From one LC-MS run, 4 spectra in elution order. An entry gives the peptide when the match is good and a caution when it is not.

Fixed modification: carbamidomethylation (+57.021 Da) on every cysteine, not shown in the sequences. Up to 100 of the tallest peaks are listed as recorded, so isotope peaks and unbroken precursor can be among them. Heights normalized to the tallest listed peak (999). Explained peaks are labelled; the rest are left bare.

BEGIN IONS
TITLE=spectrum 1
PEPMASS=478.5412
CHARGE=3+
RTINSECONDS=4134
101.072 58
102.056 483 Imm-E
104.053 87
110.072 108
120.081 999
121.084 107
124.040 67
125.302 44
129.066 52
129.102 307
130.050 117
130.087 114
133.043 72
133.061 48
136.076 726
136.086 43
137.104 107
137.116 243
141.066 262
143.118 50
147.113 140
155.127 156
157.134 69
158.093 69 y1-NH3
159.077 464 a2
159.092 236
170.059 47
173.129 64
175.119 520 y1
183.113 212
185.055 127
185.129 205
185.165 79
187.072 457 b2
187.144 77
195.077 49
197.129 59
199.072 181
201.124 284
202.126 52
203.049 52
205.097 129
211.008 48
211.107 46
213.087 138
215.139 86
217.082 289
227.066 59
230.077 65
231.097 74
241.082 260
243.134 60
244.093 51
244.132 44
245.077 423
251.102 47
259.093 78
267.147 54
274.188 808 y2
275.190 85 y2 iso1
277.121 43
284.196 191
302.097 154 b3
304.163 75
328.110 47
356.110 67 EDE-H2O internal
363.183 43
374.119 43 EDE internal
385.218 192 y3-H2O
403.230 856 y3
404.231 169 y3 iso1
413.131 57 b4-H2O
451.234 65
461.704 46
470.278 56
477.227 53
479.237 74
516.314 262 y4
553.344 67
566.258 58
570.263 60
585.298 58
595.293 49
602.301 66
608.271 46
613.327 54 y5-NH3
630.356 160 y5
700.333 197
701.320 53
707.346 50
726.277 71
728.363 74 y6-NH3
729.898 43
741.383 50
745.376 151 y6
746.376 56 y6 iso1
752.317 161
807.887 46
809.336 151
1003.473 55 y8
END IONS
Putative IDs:
#1 GEDEEEN[+0.9840]NLEVR | 98%
Mass error: +4.4 ppm; Intensity explained: 35%; Bonds covered: 9 of 11; Protein's organism: Homo sapiens

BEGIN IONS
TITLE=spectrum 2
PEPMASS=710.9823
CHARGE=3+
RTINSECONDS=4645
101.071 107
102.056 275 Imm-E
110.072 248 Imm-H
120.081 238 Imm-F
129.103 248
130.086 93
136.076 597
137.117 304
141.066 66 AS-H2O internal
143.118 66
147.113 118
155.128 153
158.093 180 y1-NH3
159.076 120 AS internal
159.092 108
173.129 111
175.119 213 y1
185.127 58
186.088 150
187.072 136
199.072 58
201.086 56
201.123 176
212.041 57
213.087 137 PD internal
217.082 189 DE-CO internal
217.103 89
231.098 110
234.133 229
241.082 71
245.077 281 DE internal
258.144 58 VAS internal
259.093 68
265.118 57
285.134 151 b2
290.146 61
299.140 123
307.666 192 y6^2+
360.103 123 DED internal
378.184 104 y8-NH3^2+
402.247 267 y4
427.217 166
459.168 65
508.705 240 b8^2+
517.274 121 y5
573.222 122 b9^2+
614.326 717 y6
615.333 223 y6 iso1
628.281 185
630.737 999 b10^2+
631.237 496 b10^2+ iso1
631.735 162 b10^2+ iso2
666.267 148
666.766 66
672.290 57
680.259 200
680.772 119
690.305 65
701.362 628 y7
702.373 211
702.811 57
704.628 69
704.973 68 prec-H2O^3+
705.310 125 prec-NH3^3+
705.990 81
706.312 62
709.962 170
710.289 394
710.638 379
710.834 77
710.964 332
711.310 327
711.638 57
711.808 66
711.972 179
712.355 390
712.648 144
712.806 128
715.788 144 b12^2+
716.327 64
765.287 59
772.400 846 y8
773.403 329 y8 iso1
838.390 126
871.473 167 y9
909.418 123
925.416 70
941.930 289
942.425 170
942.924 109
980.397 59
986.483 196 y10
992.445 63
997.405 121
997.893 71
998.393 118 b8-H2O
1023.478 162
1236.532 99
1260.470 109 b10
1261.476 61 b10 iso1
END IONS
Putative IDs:
#1 HFKDEDEDEDVASPDGLGR | 99%
Mass error: +5.3 ppm; Intensity explained: 49%; Bonds covered: 10 of 18; Protein's organism: Homo sapiens

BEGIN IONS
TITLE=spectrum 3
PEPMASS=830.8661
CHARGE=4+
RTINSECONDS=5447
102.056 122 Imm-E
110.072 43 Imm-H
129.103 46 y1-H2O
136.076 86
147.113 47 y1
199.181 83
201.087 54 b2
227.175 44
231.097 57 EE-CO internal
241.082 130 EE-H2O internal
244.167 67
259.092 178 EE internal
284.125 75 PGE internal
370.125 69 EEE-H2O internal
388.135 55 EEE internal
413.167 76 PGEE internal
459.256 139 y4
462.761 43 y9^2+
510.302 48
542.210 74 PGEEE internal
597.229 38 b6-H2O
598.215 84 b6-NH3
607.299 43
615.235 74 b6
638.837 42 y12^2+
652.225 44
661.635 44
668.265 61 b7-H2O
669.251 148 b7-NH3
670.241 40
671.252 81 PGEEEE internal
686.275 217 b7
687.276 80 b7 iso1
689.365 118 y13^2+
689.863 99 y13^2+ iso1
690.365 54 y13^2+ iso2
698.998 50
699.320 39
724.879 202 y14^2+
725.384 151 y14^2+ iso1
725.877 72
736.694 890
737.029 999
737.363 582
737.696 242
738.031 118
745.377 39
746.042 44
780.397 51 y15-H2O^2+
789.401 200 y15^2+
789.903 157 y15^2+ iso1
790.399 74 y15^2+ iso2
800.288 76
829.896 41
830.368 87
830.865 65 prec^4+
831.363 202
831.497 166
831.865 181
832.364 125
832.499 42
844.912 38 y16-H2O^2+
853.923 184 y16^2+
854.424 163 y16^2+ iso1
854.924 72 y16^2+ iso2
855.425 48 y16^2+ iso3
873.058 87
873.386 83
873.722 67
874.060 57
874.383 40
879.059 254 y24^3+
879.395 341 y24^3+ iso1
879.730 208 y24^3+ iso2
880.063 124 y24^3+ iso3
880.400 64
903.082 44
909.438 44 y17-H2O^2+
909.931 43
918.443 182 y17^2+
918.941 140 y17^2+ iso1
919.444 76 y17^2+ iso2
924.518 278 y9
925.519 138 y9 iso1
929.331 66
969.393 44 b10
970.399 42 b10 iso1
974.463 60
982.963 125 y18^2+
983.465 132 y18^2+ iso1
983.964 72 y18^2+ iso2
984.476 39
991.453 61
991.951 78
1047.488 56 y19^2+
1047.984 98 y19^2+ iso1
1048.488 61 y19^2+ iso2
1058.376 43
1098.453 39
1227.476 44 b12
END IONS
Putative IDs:
#1 AEGN[+0.9840]NQAPGEEEEEEEEATNTHPPASLPSQK | 50%
#2 AEGNN[+0.9840]QAPGEEEEEEEEATNTHPPASLPSQK | 45%
Protein's organism: Homo sapiens

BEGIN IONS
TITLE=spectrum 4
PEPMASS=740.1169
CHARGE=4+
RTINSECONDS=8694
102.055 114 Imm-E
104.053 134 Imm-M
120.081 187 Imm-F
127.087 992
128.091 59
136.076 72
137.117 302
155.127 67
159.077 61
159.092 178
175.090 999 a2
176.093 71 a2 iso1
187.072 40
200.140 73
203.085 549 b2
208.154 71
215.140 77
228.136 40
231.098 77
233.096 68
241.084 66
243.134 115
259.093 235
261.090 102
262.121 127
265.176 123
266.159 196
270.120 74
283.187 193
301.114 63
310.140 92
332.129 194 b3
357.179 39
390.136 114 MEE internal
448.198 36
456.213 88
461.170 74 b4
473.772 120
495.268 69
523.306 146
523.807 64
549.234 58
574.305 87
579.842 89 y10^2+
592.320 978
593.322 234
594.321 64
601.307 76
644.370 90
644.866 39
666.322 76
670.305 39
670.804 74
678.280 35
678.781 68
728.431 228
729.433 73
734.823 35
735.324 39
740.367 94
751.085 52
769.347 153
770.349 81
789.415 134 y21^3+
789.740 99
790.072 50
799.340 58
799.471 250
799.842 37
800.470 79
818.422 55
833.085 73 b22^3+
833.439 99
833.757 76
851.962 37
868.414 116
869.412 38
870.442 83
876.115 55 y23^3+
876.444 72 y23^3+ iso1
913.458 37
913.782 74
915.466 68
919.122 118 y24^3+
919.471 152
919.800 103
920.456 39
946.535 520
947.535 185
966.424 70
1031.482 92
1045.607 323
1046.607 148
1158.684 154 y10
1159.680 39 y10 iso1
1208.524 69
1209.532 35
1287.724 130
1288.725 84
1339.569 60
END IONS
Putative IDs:
#1 AMEEMHGQCLGPNDTKPIKVFIAQSR | 55%
#2 anything else | 45%

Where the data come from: Taxonomy: Homo sapiens. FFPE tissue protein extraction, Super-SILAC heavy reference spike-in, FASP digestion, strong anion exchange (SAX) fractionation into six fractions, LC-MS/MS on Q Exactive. Experimental condition: material: prostate tissue (FFPE radical prostatectomy); extract: whole cell protein extract, SAX fractionated; method: Super-SILAC spike-in reference, Q Exactive. The sample was digested using trypsin. Fragmentation method: HCD.